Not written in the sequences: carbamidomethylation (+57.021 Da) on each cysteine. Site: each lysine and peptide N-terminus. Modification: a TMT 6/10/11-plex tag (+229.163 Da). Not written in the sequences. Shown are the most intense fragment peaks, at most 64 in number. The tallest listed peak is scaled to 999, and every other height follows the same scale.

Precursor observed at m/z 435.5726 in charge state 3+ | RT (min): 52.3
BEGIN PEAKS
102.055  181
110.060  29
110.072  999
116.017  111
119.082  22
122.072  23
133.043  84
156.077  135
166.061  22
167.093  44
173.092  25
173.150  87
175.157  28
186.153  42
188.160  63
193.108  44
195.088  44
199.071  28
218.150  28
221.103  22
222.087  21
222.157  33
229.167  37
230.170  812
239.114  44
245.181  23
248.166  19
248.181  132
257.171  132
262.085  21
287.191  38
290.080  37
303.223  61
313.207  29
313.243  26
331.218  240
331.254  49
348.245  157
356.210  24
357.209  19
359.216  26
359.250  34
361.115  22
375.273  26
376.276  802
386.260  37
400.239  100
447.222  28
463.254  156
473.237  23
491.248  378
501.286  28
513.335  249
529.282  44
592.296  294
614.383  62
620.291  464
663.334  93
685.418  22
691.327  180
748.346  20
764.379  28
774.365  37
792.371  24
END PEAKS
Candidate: TCEATHK
Match probability: 99%
Alternative assignments: none close
Modified residues: only the fixed ones
Intensity explained: 77%
Bonds covered: 6 of 6
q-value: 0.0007
Neutral mass: 1303.696 Da
Cleavage: one end was not made by the enzyme
Order taken from the database: none
Annotated peaks: Imm-E 102.055, Imm-H 110.072, Imm-C(cam) 133.043, internal-AT 173.092, internal-TH-H2O 221.103, intact tag 230.170, internal-TH 239.114, y2++ 257.171, internal-CE-CO 262.085, internal-CE 290.080, a1 303.223, b1 331.218, y1-NH3 359.250, internal-CEA 361.115, y1 376.276, a2 463.254, b2-H2O 473.237, b2 491.248, y2 513.335, a3 592.296, y3 614.383, b3 620.291, a4 663.334, y4 685.418, b4 691.327, a5 764.379, b5-H2O 774.365, b5 792.371

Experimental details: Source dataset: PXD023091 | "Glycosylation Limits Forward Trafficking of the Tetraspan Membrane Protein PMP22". The sample comes from Homo sapiens. The study asks how N-glycosylation and ER quality control factors limit plasma membrane trafficking of PMP22 and its Charcot-Marie-Tooth disease variants. Myc-tagged wild type, glycosylation-deficient N41Q and unstable L16P PMP22 were expressed in HEK293 cells and co-immunoprecipitated with anti-myc beads; interacting proteins were quantified by TMT 6-plex against mock (untagged) controls. Conditions of this sample: strain: HEK293; material: cell lysate; treatment: anti-myc co-immunoprecipitation (PMP22 bait); extract: anti-myc immunoprecipitate; method: TMT 6-plex, MudPIT LC-MS/MS. The digesting enzyme was trypsin. Ions fragmented via HCD.